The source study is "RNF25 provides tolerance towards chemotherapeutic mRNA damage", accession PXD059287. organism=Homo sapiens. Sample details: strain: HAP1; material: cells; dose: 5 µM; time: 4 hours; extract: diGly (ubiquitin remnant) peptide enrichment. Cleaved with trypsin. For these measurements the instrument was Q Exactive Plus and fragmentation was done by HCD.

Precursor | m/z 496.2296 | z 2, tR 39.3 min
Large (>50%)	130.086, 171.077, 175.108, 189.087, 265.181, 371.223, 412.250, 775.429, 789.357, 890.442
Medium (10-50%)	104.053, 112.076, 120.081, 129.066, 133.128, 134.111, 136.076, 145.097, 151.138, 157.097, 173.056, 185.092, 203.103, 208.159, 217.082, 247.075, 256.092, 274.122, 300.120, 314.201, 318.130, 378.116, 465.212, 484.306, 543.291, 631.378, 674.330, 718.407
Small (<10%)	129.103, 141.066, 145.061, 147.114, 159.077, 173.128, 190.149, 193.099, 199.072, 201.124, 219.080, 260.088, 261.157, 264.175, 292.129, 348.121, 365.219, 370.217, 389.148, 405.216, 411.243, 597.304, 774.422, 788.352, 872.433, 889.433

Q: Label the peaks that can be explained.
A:
151.14,y1+
208.16,y2+
265.18,y3+
412.25,y4+
543.29,y5+
674.33,y6+
789.36,y7+
203.10,b2+
318.13,b3+
133.13,y1-H2O+
134.11,y1-NH3+
190.15,y2-H2O+
185.09,b2-H2O+
300.12,b3-H2O+
175.11,a2+
348.12,internal TDM
378.12,internal DMM
104.05,imm M
120.08,imm F

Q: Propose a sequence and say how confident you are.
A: TTDMMFGGK(+4) [99%]

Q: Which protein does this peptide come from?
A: Adenosylhomocysteinase 3 (AHCYL2, Q96HN2), residues 385 to 393.

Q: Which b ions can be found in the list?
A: b2 and b3.

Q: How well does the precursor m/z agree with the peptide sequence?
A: The calculated m/z comes out at 496.2299, for an error of -0.6 ppm.

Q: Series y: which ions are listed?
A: y1, y2, y3, y4, y5, y6 and y7.